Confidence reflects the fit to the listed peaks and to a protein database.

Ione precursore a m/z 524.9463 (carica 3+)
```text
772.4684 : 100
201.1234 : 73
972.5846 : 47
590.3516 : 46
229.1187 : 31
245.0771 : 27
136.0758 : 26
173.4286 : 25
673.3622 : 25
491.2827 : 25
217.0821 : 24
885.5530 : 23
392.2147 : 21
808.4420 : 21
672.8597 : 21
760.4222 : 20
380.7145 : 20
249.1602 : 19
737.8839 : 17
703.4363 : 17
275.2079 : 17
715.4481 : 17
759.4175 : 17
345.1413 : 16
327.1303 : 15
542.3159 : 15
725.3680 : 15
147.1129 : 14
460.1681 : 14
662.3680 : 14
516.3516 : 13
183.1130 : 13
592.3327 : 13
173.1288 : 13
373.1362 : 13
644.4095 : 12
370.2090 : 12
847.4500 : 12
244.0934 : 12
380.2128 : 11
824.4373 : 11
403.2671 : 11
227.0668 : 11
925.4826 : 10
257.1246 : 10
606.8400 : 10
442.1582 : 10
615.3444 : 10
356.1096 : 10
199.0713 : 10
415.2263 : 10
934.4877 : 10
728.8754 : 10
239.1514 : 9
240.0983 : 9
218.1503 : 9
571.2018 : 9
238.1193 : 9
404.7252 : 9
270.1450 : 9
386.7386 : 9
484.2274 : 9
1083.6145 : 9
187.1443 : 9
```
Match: VEDEQSLGAQLQKK
Confidence: confident
Close rivals: none
Mods: none
Monoisotopic mass: 1571.8155 Da
Mass error: +1.0 ppm
Explained intensity: 47%
Bonds covered: 11 of 13
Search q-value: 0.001
Precursor neutral mass: 1571.817 Da
What each peak is:
147.1129,y1+
201.1234,a2+
229.1187,b2+
257.1246,internal GAQ
275.2079,y2+
327.1303,internal EQS-H2O
345.1413,internal EQS
370.2090,internal QLQ
373.1362,internal DEQ
386.7386,y7++
403.2671,y3+
460.1681,internal DEQS
516.3516,y4+
542.3159,y10-NH3++
615.3444,y11++
644.4095,y5+
672.8597,y12++
673.3622,y12++ M+1
715.4481,y6+
728.8754,y13-NH3++
772.4684,y7+
885.5530,y8+
972.5846,y9+
1083.6145,y10-NH3+

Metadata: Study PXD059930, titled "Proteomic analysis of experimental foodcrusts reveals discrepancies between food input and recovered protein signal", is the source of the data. The digesting enzyme was trypsin. Data were collected with HCD fragmentation on Orbitrap Fusion.